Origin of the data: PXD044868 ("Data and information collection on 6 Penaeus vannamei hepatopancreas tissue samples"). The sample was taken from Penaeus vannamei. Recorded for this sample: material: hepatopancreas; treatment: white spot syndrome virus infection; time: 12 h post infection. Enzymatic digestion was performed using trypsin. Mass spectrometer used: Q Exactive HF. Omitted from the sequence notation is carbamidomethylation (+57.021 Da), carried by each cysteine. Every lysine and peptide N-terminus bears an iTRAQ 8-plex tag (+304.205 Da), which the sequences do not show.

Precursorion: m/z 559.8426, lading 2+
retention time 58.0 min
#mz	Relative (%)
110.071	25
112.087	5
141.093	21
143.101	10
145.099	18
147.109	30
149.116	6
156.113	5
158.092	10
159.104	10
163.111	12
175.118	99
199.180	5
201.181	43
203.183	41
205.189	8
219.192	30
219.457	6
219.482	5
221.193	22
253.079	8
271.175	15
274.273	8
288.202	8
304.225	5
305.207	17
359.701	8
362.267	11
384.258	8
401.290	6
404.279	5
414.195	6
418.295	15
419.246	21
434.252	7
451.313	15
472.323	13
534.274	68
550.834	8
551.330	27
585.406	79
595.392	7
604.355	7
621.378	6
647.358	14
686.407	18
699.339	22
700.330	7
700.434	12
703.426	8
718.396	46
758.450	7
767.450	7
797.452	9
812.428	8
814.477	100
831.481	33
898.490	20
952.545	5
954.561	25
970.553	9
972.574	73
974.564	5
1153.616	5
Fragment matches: y1 175.12, y2 288.20, y3 401.29, y4 472.32, y5 585.41, y6 700.43, b2 534.27, b3 647.36, b4 718.40, b5 831.48, y1-NH3 158.09, y2-NH3 271.18, y3-NH3 384.26, parent-H2O 2+ 550.83, parent-NH3 2+ 551.33, imm. R-NH3 112.09
Top hit: NDIALIR
Match confidence: low
Runners-up: NDLALIR [low]
Observed mass: 1117.671 Da